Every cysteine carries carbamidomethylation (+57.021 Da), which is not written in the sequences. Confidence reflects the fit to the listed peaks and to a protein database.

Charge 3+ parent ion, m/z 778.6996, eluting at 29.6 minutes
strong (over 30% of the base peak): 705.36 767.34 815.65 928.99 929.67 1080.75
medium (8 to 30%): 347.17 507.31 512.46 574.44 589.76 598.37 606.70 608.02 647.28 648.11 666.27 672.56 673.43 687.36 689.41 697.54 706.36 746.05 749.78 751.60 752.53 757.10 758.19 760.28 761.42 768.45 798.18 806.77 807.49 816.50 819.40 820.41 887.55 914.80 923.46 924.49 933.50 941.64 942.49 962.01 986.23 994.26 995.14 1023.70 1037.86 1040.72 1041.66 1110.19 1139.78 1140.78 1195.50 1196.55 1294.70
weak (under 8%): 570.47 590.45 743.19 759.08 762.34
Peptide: NKGVLNDSIVVDM(ox)NNPTCGDR
Probability: 0.99
Modifications: oxidation on M13; Elemental formula: C93H156N30O36S2; Precursor error: +1.3 ppm; Backbone bonds with an ion: 10 of 20; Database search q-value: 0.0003; Protein match: Zinc-dependent sulfurtransferase SufU (sufU, O32163); Position in protein: 24-44; Measured neutral mass: 2333.077 Da; Residues whose order the peaks leave open: N1-L5, N6-I9, D12-M13, P16-T17, G19-D20
Explained peaks: 347.17 y3, 507.31 y4, 512.46 b5, 570.47 b11++, 590.45 y5-H2O, 598.37 y10++, 648.11 y11++, 687.36 y6-H2O, 697.54 y12++, 705.36 y6, 706.36 y6 13C, 815.65 b15++, 819.40 y7, 820.41 y7 13C, 914.80 b17++, 933.50 y8, 941.64 b9, 942.49 b9 13C, 1040.72 b10, 1041.66 b10 13C, 1080.75 b20++, 1139.78 b11, 1140.78 b11 13C, 1195.50 y10, 1196.55 y10 13C, 1294.70 y11

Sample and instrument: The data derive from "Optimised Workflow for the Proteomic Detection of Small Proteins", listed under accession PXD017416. The origin of the sample is Bacillus subtilis subsp. subtilis str. 168. Cleavage enzyme: trypsin. Dissociation method: CID. MS2 resolution: low (0.5 m/z tolerance).